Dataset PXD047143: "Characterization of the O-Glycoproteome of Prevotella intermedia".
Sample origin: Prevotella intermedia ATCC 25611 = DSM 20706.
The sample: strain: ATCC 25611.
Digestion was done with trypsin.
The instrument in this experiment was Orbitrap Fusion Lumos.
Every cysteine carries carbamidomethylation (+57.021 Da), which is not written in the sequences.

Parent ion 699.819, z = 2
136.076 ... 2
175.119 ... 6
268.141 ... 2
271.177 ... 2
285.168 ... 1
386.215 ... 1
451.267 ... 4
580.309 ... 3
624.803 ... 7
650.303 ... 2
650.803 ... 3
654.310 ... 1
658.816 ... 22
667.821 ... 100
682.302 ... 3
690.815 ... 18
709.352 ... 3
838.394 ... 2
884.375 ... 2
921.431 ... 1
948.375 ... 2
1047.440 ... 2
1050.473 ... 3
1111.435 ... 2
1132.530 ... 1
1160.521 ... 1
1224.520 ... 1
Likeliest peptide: QREM[+15.9949]EEEYLR, high, 99%
Theoretical neutral mass: 1397.6245 Da
Share of listed intensity explained: 80%
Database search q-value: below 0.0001
Peak identities: 136.076 -> immonium Y | 175.119 -> y1 | 268.141 -> b2-NH3 | 271.177 -> y2-NH3 | 285.168 -> b2 | 386.215 -> a3 | 451.267 -> y3 | 580.309 -> y4 | 667.821 -> precursor-CH4SO 2+ | 690.815 -> precursor-H2O 2+ | 709.352 -> y5 | 838.394 -> y6 | 884.375 -> b7-CH4SO | 921.431 -> y7-CH4SO | 948.375 -> b7 | 1047.440 -> b8-CH4SO | 1050.473 -> y8-CH4SO | 1111.435 -> b8 | 1160.521 -> b9-CH4SO | 1224.520 -> b9